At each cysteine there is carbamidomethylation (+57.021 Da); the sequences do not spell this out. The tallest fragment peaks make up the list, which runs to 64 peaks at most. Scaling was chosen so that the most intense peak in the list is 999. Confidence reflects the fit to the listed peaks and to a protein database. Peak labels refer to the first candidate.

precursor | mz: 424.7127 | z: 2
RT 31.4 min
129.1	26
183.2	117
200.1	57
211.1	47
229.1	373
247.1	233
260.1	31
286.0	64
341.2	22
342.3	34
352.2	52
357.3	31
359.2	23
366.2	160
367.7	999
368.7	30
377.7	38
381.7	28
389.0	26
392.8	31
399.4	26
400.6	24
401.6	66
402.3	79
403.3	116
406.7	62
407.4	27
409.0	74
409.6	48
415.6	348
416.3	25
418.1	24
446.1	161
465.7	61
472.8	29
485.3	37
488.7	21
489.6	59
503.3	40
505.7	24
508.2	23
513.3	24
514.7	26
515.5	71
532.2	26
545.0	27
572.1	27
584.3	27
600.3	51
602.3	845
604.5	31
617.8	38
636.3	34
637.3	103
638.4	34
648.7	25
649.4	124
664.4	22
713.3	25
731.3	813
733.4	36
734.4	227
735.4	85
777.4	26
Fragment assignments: 247.1 [y2], 403.3 [y4], 649.4 [y6], 777.4 [y7], 200.1 [b2], 446.1 [b4], 503.3 [b5], 602.3 [b6], 731.3 [b7], 366.2 [b7^2+], 229.1 [y2-18], 183.2 [b2-17], 485.3 [b5-18], 584.3 [b6-18], 713.3 [b7-18], 415.6 [p-18^2+]
First choice: AKDMGVEV (prob. 99%)
PTMs: none; Monoisotopic mass: 847.4110 Da; Error: -0.1 ppm; Share of listed intensity explained: 54%; Bond coverage: 6 of 7; From protein: ATP synthase subunit beta (atpD, A6QIU7)

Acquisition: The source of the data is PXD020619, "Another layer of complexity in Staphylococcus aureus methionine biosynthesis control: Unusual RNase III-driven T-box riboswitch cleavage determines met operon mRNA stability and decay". The material is from Staphylococcus aureus subsp. aureus str. Newman. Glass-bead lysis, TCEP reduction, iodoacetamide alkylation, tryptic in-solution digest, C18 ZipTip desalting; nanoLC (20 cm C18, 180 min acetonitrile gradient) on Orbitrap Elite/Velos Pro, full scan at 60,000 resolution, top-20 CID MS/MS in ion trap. Cleavage enzyme: trypsin. The fragmentation method was CID. Fragment masses are of low resolution, good to about 0.5 m/z.